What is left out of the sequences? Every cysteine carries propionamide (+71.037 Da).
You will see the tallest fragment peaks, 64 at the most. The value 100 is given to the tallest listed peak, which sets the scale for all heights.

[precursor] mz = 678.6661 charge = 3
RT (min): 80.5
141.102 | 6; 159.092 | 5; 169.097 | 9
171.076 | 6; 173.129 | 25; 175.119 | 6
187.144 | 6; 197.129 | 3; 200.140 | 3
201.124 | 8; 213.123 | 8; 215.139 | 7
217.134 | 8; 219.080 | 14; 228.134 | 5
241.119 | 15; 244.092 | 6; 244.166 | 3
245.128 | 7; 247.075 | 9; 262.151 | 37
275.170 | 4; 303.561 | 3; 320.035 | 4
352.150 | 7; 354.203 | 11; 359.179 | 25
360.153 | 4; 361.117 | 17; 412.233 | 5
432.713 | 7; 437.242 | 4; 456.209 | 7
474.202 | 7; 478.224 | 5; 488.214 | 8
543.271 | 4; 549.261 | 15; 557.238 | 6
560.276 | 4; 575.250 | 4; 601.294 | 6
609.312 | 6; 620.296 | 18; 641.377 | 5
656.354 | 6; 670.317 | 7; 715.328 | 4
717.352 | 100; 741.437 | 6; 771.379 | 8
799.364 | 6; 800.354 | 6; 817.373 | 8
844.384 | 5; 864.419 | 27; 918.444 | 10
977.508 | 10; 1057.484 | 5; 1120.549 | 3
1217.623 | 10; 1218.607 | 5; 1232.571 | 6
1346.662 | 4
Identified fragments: 141.102 = PA-CO internal | 169.097 = PA internal | 175.119 = y1 | 187.144 = LT-CO internal | 197.129 = LT-H2O internal | 200.140 = NL-CO internal | 213.123 = PE(me)-CO internal | 215.139 = LT internal | 219.080 = a2 | 228.134 = NL internal | 241.119 = PE(me) internal | 245.128 = y2-NH3 | 247.075 = b2 | 262.151 = y2 | 354.203 = PE(me)I internal | 359.179 = y7++ | 360.153 = y3-NH3 | 361.117 = b3 | 432.713 = y8++ | 456.209 = PAATD internal | 474.202 = b4 | 478.224 = y4 | 549.261 = y5 | 557.238 = b5-H2O | 575.250 = b5 | 609.312 = y11++ | 620.296 = y6 | 670.317 = b6-H2O | 717.352 = y7 | 799.364 = b7-H2O | 800.354 = b7-NH3 | 817.373 = b7 | 864.419 = y8 | 977.508 = y9 | 1057.484 = b9 | 1120.549 = y10 | 1217.623 = y11 | 1346.662 = y12
Ranking: {"DMNLTLEPE(me)IFPAATDSR": 0.90}
Backbone bonds with an ion: 15 of 17; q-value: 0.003; From protein: N-acyl-aliphatic-L-amino acid amidohydrolase (ACY1, F1MR63); Position in protein: 350-367; Taxon: Bos taurus; Residues the ladder does not order: D1-M2, T15-D16

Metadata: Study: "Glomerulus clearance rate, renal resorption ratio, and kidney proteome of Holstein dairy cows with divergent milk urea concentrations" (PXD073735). Derived from Bos taurus. Digestion: trypsin. Instrument: Q Exactive HF.